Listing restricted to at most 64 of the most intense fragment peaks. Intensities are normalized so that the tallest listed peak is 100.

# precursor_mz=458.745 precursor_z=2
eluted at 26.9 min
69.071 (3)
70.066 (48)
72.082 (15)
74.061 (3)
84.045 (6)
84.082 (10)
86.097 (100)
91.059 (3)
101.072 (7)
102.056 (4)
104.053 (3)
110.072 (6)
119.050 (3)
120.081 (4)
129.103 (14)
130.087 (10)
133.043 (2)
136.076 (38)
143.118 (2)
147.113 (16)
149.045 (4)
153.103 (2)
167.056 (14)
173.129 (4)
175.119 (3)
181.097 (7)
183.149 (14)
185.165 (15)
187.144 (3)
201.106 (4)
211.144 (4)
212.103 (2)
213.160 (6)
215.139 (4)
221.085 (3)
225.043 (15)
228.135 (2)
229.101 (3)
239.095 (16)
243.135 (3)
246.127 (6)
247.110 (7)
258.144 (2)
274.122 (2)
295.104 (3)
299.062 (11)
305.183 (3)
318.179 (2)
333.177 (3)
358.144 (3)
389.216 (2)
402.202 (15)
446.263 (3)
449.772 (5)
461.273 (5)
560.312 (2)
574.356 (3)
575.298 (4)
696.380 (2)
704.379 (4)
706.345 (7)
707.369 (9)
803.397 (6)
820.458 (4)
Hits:
  IPMEIGEK	secure
Mods: none | Molecular formula: C40H69N9O13S | Explained intensity: 52% | Bond coverage: 5 of 7 | Neutral mass: 915.475 Da
Peak labels:
70.066,imm. P
84.045,imm. E-H2O
84.082,imm. K-NH3
86.097,imm. L/I
102.056,imm. E
104.053,imm. M
129.103,y1-H2O
130.087,y1-NH3
147.113,y1
183.149,a2
201.106,int. PM-CO
211.144,b2
215.139,int. EI-CO
229.101,int. PM
243.135,int. EI
258.144,y2-H2O
333.177,y3
358.144,int. PME
402.202,y7 2+
446.263,y4
706.345,y6
803.397,y7

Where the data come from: Proteins were cut into peptides with trypsin. How were the ions fragmented? By HCD.